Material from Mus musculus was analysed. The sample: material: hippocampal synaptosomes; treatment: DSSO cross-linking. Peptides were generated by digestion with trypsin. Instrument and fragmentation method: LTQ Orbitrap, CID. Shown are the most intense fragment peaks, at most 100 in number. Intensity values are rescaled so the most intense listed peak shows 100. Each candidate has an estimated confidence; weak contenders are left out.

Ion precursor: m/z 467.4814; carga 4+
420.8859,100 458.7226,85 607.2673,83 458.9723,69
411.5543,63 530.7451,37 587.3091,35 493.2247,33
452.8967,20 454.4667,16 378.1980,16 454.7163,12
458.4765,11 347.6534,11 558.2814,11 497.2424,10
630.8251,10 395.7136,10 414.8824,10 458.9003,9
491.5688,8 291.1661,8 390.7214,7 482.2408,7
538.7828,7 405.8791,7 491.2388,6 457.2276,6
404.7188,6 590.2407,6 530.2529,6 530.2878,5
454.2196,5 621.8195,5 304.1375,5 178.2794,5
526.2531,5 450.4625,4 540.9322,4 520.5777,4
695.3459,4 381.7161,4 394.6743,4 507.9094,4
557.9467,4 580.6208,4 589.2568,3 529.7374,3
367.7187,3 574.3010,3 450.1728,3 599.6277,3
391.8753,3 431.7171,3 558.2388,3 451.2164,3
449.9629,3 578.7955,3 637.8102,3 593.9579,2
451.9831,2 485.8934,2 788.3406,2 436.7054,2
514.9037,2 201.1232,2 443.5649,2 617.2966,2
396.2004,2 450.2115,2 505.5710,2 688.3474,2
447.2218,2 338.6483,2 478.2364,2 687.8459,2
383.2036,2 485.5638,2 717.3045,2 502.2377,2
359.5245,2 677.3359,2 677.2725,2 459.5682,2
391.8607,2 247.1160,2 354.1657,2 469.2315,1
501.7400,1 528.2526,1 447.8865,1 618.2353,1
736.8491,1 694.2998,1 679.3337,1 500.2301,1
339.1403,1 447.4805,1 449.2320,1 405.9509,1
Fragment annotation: 291.1661: y3+ +GSK, 378.1980: y4+ +S, 493.2247: y5+ +N[Deamidated], 247.1160: y5++, 607.2673: y6+ +N, 304.1375: y6++, 694.2998: y7+ +S, 347.6534: y7++, 367.7187: b6++, 530.2878: b10++, 587.3091: b11++ +N, 391.8753: b11+++, 630.8251: b12++ +S, 420.8859: b12+++, 687.8459: b13++ +N, 458.9003: b13+++, 497.2424: b14+++ +N[Deamidated], 526.2531: b15+++ +S, 589.2568: y6-H2O+, 590.2407: y6-NH3+, 677.2725: y7-NH3+, 338.6483: y7-H2O++, 339.1403: y7-NH3++, 558.2388: y12-H2O++, 578.7955: b11-NH3++, 621.8195: b12-H2O++, 679.3337: b13-NH3++, 736.8491: b14-NH3++, 201.1232: a2+, 688.3474: b13++ M+1
Peptide: DLVHRLPGGNNSNN[Deamidated]SGSK
ID confidence: 90%
Error: -0.8 ppm | Backbone bonds with an ion: 7 of 17 | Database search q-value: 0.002 | Protein match: Catenin delta-2 (Ctnnd2, O35927) | Protein positions: 958-975 | Measured neutral mass: 1865.896 Da | Residues the ladder does not order: D1-L6, P7-N10, G16-K18